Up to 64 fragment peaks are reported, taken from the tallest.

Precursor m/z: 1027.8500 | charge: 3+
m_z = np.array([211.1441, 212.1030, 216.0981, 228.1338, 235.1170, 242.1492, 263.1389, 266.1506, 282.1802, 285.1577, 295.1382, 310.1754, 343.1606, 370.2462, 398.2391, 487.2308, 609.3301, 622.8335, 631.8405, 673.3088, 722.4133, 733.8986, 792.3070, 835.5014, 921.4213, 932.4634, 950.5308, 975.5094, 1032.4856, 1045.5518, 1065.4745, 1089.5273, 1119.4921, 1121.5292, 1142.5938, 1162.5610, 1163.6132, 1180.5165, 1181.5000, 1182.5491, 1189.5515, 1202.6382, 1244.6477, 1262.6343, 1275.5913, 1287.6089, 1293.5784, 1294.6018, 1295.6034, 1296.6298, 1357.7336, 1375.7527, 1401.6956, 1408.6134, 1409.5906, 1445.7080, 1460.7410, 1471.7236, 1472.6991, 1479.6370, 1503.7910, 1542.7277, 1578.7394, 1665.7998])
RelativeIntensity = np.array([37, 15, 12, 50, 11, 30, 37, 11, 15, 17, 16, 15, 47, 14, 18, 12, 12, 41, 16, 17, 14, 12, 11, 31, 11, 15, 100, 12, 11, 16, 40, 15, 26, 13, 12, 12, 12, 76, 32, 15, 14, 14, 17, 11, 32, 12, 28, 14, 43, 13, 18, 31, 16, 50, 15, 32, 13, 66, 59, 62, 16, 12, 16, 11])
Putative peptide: VTSAIHLIDPNTLQVADIDGSTFWSHPF
Confidence: 99%
PTMs: none
Mass error: +1.2 ppm
Share of listed intensity explained: 53%
Source protein: 60S ribosomal export protein NMD3 (NMD3, Q96D46)
Taxon: Homo sapiens
Order taken from the database: V1-H6, P10-T12, G20-S21, T22-F23, S25-H26, P27-F28
Ions assigned: 950.53 (b9); 1180.52 (y10); 1479.64 (y13); 1408.61 (y12); 228.13 (int. QV); 622.83 (b12-18^2); 1065.47 (y9); 263.14 (y2); 1275.59 (y11-18); 1375.75 (b13); 835.50 (b8); 242.15 (int. LQ); 1293.58 (y11); 1357.73 (b13-18); 673.31 (y5); 1244.65 (b12-18); 1578.74 (y14); 1503.79 (b14); 1401.70 (b26-17^2); 631.84 (b12^2); 212.10 (int. PN); 722.41 (b7); 1296.63 (y23-18^2); 609.33 (b6); 487.23 (y4); 216.10 (int. NT); 921.42 (y7); 235.12 (y4-18^2)

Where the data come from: Organism(s): Homo sapiens. Conditions of this sample: strain: OVISE; material: cultured cells; genotype: ARID1A mutant with tet-inducible wild-type ARID1A; treatment: doxycycline (ARID1A induction); dose: 1 µg/ml; time: 96 h; medium: RPMI 1640 with 10% fetal calf serum. Fragmentation was done with HCD.